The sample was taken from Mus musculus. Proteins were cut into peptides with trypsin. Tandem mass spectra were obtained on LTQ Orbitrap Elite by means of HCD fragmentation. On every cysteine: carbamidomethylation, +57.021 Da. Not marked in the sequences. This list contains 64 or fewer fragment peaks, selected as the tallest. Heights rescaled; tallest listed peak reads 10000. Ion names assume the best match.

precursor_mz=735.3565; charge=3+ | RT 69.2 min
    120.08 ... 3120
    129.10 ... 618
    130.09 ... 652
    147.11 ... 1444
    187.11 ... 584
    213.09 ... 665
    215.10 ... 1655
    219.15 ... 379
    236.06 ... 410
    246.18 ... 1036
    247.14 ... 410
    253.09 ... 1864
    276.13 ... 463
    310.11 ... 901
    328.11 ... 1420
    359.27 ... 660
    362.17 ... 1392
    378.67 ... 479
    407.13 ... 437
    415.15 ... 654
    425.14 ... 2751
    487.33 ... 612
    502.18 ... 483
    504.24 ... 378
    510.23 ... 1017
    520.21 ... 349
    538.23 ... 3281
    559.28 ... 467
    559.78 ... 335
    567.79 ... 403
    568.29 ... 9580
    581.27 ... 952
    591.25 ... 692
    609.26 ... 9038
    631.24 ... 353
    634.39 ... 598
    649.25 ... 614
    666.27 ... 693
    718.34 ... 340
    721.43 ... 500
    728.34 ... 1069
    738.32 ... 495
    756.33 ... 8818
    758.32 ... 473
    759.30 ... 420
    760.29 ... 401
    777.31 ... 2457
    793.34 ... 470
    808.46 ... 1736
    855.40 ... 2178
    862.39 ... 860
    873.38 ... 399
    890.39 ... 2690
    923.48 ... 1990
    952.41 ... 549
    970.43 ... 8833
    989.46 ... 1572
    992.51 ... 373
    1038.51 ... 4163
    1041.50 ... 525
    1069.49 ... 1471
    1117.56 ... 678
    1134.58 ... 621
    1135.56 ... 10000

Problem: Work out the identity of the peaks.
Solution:
120.08 → imm F
129.10 → y1-H2O
130.09 → y1-NH3
147.11 → y1
187.11 → internal VD-CO
213.09 → internal PN[Deamidated]
215.10 → internal VD
219.15 → internal FV-CO
246.18 → y2
247.14 → internal FV
253.09 → b2
276.13 → internal FQ
310.11 → b3
328.11 → internal PN[Deamidated]D
359.27 → y3
362.17 → internal FVD
378.67 → b7(2+)
407.13 → b4-H2O
415.15 → internal PN[Deamidated]DS
425.14 → b4
487.33 → y4
502.18 → internal PN[Deamidated]DSS
510.23 → a5
520.21 → b5-H2O
538.23 → b5
559.28 → y10-H2O(2+)
559.78 → y10-NH3(2+)
568.29 → y10(2+)
581.27 → a6
591.25 → b6-H2O
609.26 → b6
634.39 → y5
649.25 → internal PN[Deamidated]DSSF
721.43 → y6
728.34 → a7
738.32 → b7-H2O
756.33 → b7
808.46 → y7
855.40 → b8
923.48 → y8
952.41 → b9-H2O
970.43 → b9
1038.51 → y9
1041.50 → a10
1069.49 → b10
1117.56 → y10-H2O
1135.56 → y10

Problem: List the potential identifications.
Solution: {"DHGDLAFVDVPN[Deamidated]DSSFQIVK": "near certain"}

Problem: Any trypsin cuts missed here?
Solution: None were missed.

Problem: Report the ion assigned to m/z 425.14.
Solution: At m/z 425.14 the ion is b4, which denotes the first 4 residues (DHGD), charge 1+.